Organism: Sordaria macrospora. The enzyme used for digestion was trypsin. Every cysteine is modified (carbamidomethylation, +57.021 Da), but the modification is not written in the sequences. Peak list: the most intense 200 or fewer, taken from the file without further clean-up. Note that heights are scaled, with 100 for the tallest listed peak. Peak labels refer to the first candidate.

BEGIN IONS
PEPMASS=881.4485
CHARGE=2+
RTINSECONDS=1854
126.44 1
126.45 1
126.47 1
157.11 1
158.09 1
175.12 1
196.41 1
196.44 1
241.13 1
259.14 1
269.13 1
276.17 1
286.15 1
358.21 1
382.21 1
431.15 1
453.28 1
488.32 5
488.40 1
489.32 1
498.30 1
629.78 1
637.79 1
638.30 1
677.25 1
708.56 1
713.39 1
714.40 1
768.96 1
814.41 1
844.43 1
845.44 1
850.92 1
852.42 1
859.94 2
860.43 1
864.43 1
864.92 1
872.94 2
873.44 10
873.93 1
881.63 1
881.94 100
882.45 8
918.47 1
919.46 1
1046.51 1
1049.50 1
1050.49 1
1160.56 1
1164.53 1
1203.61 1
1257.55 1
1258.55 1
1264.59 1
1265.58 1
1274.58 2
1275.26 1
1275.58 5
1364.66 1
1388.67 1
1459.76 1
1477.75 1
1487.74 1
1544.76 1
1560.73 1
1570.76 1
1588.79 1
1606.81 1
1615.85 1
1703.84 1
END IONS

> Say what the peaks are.
ion	m/z
y4	488.32
parent-NH3(2+)	872.94
b11	1274.58
y1	175.12
y2-NH3	259.14
b11-NH3	1257.55
b7	844.43
b4	498.30
y1-H2O	157.11
b11-NH3 isotope	1258.55
b2	286.15
y4 isotope	489.32
b2-NH3	269.13
b14-NH3	1570.76
y11	1264.59
b6	713.39
y9	1049.50
y1-NH3	158.09
y2	276.17
y8	918.47
y3-NH3	358.21
b3-NH3	382.21
y7-NH3	814.41
b11(2+)	637.79
internal-SNND	431.15
b6 isotope	714.40
b7 isotope	845.44

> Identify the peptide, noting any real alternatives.
#1 REIVTNMSNNDLVTR (99%)

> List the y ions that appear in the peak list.
y1, y2, y4, y8, y9 and y11.

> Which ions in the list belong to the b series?
b2, b4, b6, b7 and b11.

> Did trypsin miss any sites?
The missed-cleavage count is 1, with no cut after R1.